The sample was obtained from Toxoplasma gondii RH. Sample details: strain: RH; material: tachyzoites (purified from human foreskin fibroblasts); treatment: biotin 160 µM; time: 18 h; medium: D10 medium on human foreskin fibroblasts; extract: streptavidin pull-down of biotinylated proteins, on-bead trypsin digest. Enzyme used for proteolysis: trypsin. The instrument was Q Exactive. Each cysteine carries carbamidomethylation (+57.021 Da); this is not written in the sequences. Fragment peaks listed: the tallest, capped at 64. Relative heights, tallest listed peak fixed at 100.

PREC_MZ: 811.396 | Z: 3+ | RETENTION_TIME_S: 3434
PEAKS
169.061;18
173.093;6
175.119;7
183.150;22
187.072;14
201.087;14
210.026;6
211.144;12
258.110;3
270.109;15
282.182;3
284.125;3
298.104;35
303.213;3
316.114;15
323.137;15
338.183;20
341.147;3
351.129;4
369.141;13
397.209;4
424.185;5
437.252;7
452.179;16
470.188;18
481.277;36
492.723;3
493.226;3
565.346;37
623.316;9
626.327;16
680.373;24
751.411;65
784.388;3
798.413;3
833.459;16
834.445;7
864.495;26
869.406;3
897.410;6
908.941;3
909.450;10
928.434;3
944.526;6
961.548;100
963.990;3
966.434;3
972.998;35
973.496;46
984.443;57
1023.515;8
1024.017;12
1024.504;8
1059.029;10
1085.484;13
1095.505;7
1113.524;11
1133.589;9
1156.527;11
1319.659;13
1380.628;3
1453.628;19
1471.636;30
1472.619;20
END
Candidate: EGEATPTRVGDGEGDPLADYVRK (confidence 0.99)
Formula: C102H162N30O39 | Matched intensity: 73% | Backbone bonds with an ion: 12 of 22 | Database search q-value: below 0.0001 | Precursor neutral mass: 2431.166 Da
Labelled peaks: b_2-H2O 169.061; int(AT) 173.093; int(PL-CO) 183.150; b_2 187.072; int(EA) 201.087; int(PL) 211.144; int(GEA) 258.110; int(GDP) 270.109; int(PLA) 282.182; b_3-H2O 298.104; y_2 303.213; b_3 316.114; b_4-H2O 369.141; int(DPLA) 397.209; b_5-H2O 470.188; y_8++ 481.277; y_4 565.346; y_11-NH3++ 623.316; int(PTRVGD) 626.327; y_5 680.373; y_6 751.411; y_7 864.495; y_8-NH3 944.526; y_8 961.548; y_18-H2O++ 963.990; y_18++ 972.998; y_18++ isotope 973.496; y_19++ 1023.515; y_19++ isotope 1024.017; y_20++ 1059.029; b_11-H2O 1095.505; b_11 1113.524; y_10 1133.589; y_12 1319.659; b_15-H2O 1453.628; b_15 1471.636